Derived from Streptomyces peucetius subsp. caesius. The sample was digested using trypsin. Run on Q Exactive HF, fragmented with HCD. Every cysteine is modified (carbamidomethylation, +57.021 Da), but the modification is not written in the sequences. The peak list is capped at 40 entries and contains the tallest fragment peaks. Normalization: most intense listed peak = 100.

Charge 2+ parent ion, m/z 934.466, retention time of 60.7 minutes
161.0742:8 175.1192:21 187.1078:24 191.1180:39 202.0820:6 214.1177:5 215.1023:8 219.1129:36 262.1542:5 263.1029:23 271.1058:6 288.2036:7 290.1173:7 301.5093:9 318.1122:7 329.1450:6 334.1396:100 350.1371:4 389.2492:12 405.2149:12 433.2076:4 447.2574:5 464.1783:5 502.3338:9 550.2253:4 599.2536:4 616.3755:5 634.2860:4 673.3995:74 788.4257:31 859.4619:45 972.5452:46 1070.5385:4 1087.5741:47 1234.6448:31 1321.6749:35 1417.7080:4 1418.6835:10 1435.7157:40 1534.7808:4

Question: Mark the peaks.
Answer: 175.1192 -> y1, 288.2036 -> y2, 389.2492 -> y3, 502.3338 -> y4, 616.3755 -> y5, 673.3995 -> y6, 788.4257 -> y7, 859.4619 -> y8, 972.5452 -> y9, 1087.5741 -> y10, 1234.6448 -> y11, 1321.6749 -> y12, 1435.7157 -> y13, 1534.7808 -> y14, 219.1129 -> b2, 334.1396 -> b3, 433.2076 -> b4, 634.2860 -> b6, 1070.5385 -> y10-17, 1417.7080 -> y13-18, 1418.6835 -> y13-17, 191.1180 -> a2, 405.2149 -> a4, 187.1078 -> DV-28 internal, 202.0820 -> NS internal, 214.1177 -> VN internal, 215.1023 -> DV internal, 263.1029 -> FD internal, 329.1450 -> DVN internal, 350.1371 -> SFD internal, 464.1783 -> NSFD internal

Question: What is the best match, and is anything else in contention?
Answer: AFDVNSFDLADGNLTIR
Certainty: high

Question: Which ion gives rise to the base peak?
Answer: The peak at m/z 334.1396 belongs to b3, i.e. the first 3 residues (AFD), charge 1+.

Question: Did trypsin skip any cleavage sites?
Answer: None were missed.